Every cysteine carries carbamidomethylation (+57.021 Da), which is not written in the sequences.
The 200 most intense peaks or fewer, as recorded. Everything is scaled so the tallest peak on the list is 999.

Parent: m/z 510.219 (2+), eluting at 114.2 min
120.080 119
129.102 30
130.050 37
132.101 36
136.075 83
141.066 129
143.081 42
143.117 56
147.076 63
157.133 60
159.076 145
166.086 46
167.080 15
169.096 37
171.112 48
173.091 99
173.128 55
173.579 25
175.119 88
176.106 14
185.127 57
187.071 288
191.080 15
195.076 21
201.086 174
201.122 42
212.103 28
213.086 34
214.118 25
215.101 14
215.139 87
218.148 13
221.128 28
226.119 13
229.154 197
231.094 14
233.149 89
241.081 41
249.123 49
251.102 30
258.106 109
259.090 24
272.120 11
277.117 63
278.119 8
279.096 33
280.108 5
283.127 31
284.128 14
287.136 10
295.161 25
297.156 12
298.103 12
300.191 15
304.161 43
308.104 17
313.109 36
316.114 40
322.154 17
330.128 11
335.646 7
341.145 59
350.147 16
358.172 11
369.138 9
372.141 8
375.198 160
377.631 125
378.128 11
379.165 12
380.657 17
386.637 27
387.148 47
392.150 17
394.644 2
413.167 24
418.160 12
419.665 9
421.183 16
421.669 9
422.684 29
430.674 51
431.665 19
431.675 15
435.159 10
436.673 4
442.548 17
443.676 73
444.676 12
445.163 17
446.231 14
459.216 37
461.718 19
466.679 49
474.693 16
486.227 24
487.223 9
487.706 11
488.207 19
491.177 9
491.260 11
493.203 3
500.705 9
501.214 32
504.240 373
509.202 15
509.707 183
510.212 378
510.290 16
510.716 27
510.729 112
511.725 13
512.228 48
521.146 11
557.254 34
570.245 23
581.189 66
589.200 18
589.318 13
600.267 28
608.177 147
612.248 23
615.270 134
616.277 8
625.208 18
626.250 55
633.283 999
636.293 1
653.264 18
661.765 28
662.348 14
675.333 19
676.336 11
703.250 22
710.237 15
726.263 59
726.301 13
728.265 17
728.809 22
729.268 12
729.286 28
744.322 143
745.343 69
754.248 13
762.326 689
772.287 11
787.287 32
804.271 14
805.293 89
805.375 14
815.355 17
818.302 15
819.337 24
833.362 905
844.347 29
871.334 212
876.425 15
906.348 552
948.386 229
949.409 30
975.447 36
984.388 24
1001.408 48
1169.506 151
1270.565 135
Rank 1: ADAEEEAER, probability 99%
Modified residues: none; Share of listed intensity explained: 46%; Observed mass: 1018.423 Da; Cleavage: one end was not made by the enzyme
Fragment ions:
y5	633.283
y7	833.362
y6	762.326
y4	504.240
b2	187.071
y8	948.386
internal AE	201.086
y3	375.198
a2	159.076
y6-H2O	744.322
y5-H2O	615.270
b3	258.106
internal AE-CO	173.091
y1	175.119
b4	387.148
y2	304.161
internal EE-H2O	241.081
internal DAE	316.114
precursor-H2O²⁺	501.214
internal EE	259.090
y4-H2O	486.227
y7-H2O	815.355
y8²⁺	474.693
internal DAE-H2O	298.103
y3-NH3	358.172
internal AEE	330.128
y2-NH3	287.136
b4-H2O	369.138
y5-H2O M+1	616.277

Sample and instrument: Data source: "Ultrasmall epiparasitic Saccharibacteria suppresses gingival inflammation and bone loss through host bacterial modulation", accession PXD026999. The sample was prepared from Schaalia odontolytica. Sample conditions: material: cell wall; medium: brain heart infusion (BHI) broth; time: 24 h growth; extract: mutanolysin-released cell wall proteins. Enzyme used for proteolysis: trypsin. Acquired on Orbitrap Fusion.